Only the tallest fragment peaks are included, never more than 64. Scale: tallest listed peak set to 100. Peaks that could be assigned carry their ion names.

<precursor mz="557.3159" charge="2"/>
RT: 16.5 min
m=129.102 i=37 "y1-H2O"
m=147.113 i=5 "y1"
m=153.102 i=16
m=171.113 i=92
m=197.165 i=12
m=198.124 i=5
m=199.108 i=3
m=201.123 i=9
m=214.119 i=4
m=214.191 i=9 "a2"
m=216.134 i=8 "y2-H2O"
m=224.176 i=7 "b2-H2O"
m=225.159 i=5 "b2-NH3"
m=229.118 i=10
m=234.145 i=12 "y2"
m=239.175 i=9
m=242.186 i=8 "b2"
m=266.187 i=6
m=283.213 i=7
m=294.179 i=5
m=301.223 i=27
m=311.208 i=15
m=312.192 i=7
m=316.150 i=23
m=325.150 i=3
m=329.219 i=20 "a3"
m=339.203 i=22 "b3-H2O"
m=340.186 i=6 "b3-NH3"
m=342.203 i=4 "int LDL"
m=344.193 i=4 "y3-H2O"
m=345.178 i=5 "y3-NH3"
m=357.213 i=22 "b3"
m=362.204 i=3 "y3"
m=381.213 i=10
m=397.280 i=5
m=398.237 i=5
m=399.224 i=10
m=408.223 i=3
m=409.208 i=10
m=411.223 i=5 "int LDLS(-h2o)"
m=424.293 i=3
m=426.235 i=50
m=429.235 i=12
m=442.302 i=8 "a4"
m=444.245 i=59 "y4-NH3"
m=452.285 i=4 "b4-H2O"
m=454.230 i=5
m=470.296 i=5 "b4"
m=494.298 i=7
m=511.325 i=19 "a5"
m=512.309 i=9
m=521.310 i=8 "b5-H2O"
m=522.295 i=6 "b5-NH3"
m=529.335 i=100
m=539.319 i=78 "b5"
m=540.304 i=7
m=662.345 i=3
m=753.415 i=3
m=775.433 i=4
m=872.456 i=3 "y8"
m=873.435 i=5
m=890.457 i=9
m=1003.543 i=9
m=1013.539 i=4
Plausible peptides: {"KLDLS(-h2o)NVQSK": "about even", "KLD(-h2o)LSNVQSK": "less likely"}
The fragments leave the site open.

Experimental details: Biological source: Homo sapiens. Conditions of this sample: treatment: GSK3 beta + SAPK4 (MAPK13) + CK1 delta kinases. Digestion of the proteins employed trypsin. How were the spectra acquired? On Orbitrap Exploris 480, using HCD.